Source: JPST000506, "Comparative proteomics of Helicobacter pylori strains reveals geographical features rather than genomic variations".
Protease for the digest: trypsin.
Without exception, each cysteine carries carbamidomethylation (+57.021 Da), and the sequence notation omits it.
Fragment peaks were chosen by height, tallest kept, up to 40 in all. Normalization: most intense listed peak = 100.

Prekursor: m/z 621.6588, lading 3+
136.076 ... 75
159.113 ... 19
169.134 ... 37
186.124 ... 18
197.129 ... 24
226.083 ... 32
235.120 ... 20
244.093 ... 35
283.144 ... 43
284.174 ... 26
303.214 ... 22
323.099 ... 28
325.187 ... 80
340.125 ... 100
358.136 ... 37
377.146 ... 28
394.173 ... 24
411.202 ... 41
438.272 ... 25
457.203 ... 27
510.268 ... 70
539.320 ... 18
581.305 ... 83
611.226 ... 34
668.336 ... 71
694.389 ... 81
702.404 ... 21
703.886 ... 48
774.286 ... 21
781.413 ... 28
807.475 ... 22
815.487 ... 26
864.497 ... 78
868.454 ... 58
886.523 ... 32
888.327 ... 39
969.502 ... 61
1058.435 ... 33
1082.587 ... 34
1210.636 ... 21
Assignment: ENNVPVQLTSISAPEHK
Confidence in the match: high
Next best: -
Modified residues: none
Calculated mass: 1861.9534 Da
Source protein: Bacterial non-heme ferritin (ftnA, P52093)
Species: Helicobacter pylori
Peptide ends: one end was not made by the enzyme
Order not fixed by the main ion series: E1-N2, P5-V6, S10-I11, P14-E15, H16-K17
Ion assignments:
136.076 ... 75 ?
159.113 ... 19 ?
169.134 ... 37 internal-VP-CO
186.124 ... 18 ?
197.129 ... 24 internal-VP
226.083 ... 32 b2-H2O
235.120 ... 20 ?
244.093 ... 35 b2
283.144 ... 43 ?
284.174 ... 26 y2
303.214 ... 22 ?
323.099 ... 28 ?
325.187 ... 80 internal-PVQ
340.125 ... 100 b3-H2O
358.136 ... 37 b3
377.146 ... 28 ?
394.173 ... 24 ?
411.202 ... 41 ?
438.272 ... 25 internal-PVQL
457.203 ... 27 b4
510.268 ... 70 y4
539.320 ... 18 internal-PVQLT
581.305 ... 83 y5
611.226 ... 34 ?
668.336 ... 71 y6
694.389 ... 81 ?
702.404 ... 21 ?
703.886 ... 48 y13++
774.286 ... 21 ?
781.413 ... 28 ?
807.475 ... 22 ?
815.487 ... 26 ?
864.497 ... 78 ?
868.454 ... 58 y8
886.523 ... 32 ?
888.327 ... 39 ?
969.502 ... 61 y9
1058.435 ... 33 ?
1082.587 ... 34 y10
1210.636 ... 21 y11